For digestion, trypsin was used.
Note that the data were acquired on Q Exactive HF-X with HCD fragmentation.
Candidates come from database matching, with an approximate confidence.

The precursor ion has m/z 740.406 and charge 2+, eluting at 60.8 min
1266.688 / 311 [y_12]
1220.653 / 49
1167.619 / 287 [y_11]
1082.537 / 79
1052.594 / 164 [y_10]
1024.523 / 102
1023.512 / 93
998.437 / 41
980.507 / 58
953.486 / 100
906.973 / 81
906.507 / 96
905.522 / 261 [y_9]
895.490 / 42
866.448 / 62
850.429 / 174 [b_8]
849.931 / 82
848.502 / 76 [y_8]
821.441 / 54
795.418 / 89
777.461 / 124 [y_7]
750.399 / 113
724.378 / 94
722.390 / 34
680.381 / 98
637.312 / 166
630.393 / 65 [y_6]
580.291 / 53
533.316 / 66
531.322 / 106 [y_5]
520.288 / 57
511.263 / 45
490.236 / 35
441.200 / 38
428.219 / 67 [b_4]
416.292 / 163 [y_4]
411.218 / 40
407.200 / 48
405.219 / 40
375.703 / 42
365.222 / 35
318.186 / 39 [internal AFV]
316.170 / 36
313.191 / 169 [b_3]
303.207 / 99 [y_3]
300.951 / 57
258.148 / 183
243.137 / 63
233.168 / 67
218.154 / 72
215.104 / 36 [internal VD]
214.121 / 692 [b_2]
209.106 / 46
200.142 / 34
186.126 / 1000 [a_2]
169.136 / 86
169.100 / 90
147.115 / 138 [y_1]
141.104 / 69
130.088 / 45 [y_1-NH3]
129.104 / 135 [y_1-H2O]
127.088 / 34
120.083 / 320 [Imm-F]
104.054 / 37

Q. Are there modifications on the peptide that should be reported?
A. The answer is no.

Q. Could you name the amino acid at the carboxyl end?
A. Lysine, K.

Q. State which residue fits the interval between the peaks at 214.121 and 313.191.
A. gap=99.070; residue=valine (V); residue mass=99.068

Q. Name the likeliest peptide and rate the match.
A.
  NVVDFGAFVDIGVK (99%)

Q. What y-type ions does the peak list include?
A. y1, y3, y4, y5, y6, y7, y8, y9, y10, y11 and y12.

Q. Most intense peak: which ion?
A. The annotation at m/z 186.126 is a_2, which stands for the first 2 residues (NV), charge 1+, minus CO.

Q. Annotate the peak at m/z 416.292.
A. m/z 416.292 is y_4: the last 4 residues (IGVK), charge 1+.